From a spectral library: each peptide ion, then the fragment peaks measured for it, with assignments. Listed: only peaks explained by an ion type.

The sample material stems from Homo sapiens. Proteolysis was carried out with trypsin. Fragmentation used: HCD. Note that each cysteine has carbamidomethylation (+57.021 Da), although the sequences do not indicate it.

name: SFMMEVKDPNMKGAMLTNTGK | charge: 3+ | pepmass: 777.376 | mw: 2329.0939
peak | M/Z | rel_int (%) | ion
----- | ----- | ----- | -----
1 | 204.1339 | 10 | y2
2 | 207.1125 | 66 | a2
3 | 212.1027 | 10 | PN internal
4 | 235.0945 | 5 | MM-CO internal
5 | 235.1071 | 46 | b2
6 | 261.0900 | 8 | ME internal
7 | 263.0875 | 2 | MM internal
8 | 305.1814 | 10 | y3
9 | 343.1426 | 3 | PNM internal
10 | 343.1967 | 2 | VKD internal
11 | 360.1587 | 2 | MEV internal
12 | 366.1478 | 26 | b3
13 | 392.1297 | 7 | MME internal
14 | 419.2238 | 8 | y4
15 | 458.1710 | 2 | DPNM internal
16 | 471.2371 | 3 | PNMK internal
17 | 491.1971 | 3 | MMEV internal
18 | 497.1871 | 2 | b4
19 | 510.7774 | 4 | y10++
20 | 520.2731 | 14 | y5
21 | 608.2189 | 3 | b5-H2O
22 | 626.2311 | 9 | b5
23 | 633.3567 | 8 | y6
24 | 655.6553 | 9 | y18+++
25 | 672.8405 | 3 | y13-H2O++
26 | 673.3308 | 8 | y13-NH3++
27 | 681.8458 | 100 | y13++
28 | 699.3372 | 11 | y19+++
29 | 699.6696 | 17 | y19+++ 13C
30 | 725.2986 | 7 | b6
31 | 739.3564 | 10 | y14++
32 | 764.3957 | 8 | y7
33 | 771.7018 | 3 | prec-NH3+++
34 | 803.4048 | 23 | y15++
35 | 835.4306 | 4 | y8
36 | 852.9406 | 17 | y16++
37 | 875.4338 | 3 | y9-NH3
38 | 892.4534 | 60 | y9
39 | 917.4644 | 15 | y17++
40 | 968.4194 | 59 | b8
41 | 974.4717 | 4 | y18-NH3++
42 | 982.9822 | 34 | y18++
43 | 1020.5467 | 13 | y10
44 | 1039.9919 | 3 | y19-NH3++
45 | 1048.5001 | 26 | y19++
46 | 1151.5908 | 6 | y11
47 | 1179.5211 | 2 | b10
48 | 1310.5519 | 6 | b11
49 | 1362.6843 | 18 | y13
Certainty: high

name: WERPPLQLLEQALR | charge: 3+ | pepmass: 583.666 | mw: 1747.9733
peak | M/Z | rel_int (%) | ion
----- | ----- | ----- | -----
1 | 101.0715 | 43 | imm(Q)
2 | 102.0555 | 22 | imm(E)
3 | 159.0918 | 53 | imm(W)
4 | 175.1193 | 35 | y1
5 | 390.2133 | 24 | b6++
6 | 445.7310 | 32 | b7-NH3++
7 | 454.2437 | 37 | b7++
8 | 487.2993 | 45 | y4
9 | 510.7847 | 20 | b8++
10 | 598.3283 | 15 | y5-H2O
11 | 616.3417 | 100 | y5
12 | 717.4332 | 16 | y12++
13 | 729.4258 | 69 | y6
14 | 751.4241 | 16 | a6
15 | 779.4202 | 39 | b6
16 | 781.9545 | 31 | y13++
17 | 842.5098 | 59 | y7
18 | 907.4788 | 46 | b7
19 | 970.5660 | 15 | y8
20 | 1020.5618 | 17 | b8
Certainty: high

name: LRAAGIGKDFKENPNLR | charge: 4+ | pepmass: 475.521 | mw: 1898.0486
peak | M/Z | rel_int (%) | ion
----- | ----- | ----- | -----
1 | 175.1187 | 12 | y1
2 | 186.1234 | 18 | GK internal
3 | 212.1025 | 4 | NP internal
4 | 250.1524 | 36 | y4++
5 | 253.1652 | 8 | b2-NH3
6 | 270.1916 | 4 | b2
7 | 288.2021 | 11 | y2
8 | 301.1500 | 5 | GKD internal
9 | 385.2188 | 5 | y3-NH3
10 | 402.2450 | 20 | y3
11 | 412.2651 | 6 | b4
12 | 429.5775 | 8 | b12+++
13 | 432.7553 | 4 | b9-H2O++
14 | 435.7422 | 8 | y7++
15 | 439.9006 | 12 | y11+++
16 | 441.2921 | 8 | a5
17 | 441.7603 | 19 | b9++
18 | 448.2188 | 5 | GKDF internal
19 | 467.5917 | 7 | b13+++
20 | 469.2872 | 84 | b5
21 | 471.0149 | 5 | prec-H2O++++
22 | 471.2637 | 15 | prec-NH3++++
23 | 471.5125 | 11 | prec-NH3++++ 13C
24 | 482.2704 | 6 | y4-NH3
25 | 499.2975 | 100 | y4
26 | 509.2763 | 13 | y8++
27 | 515.2941 | 14 | b10++
28 | 554.3759 | 28 | a6
29 | 566.7896 | 25 | y9++
30 | 579.3419 | 10 | b11++
31 | 582.3710 | 29 | b6
32 | 611.3974 | 7 | a7
33 | 613.3405 | 27 | y5
34 | 630.8368 | 7 | y10++
35 | 634.8575 | 15 | b12-H2O++
36 | 639.3921 | 24 | b7
37 | 643.8625 | 21 | b12++
38 | 650.8359 | 4 | y11-NH3++
39 | 659.3473 | 31 | y11++
40 | 692.3727 | 7 | b13-NH3++
41 | 700.8844 | 6 | b13++
42 | 742.3820 | 31 | y6
43 | 767.4869 | 5 | b8
44 | 870.4772 | 8 | y7
45 | 882.5120 | 8 | b9
46 | 1017.5438 | 6 | y8
Certainty: high

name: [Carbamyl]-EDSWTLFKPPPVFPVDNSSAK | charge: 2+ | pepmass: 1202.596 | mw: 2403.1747
peak | M/Z | rel_int (%) | ion
----- | ----- | ----- | -----
1 | 218.1496 | 1 | y2
2 | 276.1702 | 4 | FK internal
3 | 305.1814 | 2 | y3
4 | 357.1042 | 3 | b3-H2O
5 | 362.2067 | 1 | TLF internal
6 | 375.1147 | 6 | b3
7 | 389.2538 | 2 | LFK internal
8 | 392.2131 | 1 | y4
9 | 490.3011 | 2 | TLFK internal
10 | 506.2565 | 8 | y5
11 | 533.1949 | 2 | a4
12 | 538.3030 | 1 | PPPVF internal
13 | 543.1826 | 8 | b4-H2O
14 | 561.1933 | 7 | b4
15 | 603.2779 | 1 | y6-H2O
16 | 621.2840 | 3 | y6
17 | 644.2305 | 26 | b5-H2O
18 | 662.2409 | 17 | b5
19 | 677.8530 | 4 | y13++
20 | 741.8999 | 4 | y14++
21 | 757.3145 | 38 | b6-H2O
22 | 775.3250 | 8 | b6
23 | 815.4338 | 2 | y15++
24 | 817.4044 | 13 | y8
25 | 871.9772 | 1 | y16++
26 | 904.3810 | 1 | b7-H2O
27 | 964.4740 | 6 | y9
28 | 1059.0574 | 4 | y19++
29 | 1147.5415 | 4 | b9
30 | 1160.5950 | 5 | y11
31 | 1194.0868 | 12 | prec-NH3++
32 | 1257.6477 | 9 | y12
33 | 1336.6921 | 4 | y13-H2O
34 | 1337.6835 | 4 | y13-NH3
35 | 1354.7003 | 100 | y13
36 | 1440.7107 | 2 | b12
37 | 1482.7937 | 9 | y14
38 | 1587.7855 | 3 | b13
39 | 1629.8643 | 6 | y15
40 | 1742.9432 | 2 | y16
41 | 1843.9813 | 1 | y17
42 | 1898.9319 | 3 | b16
Certainty: high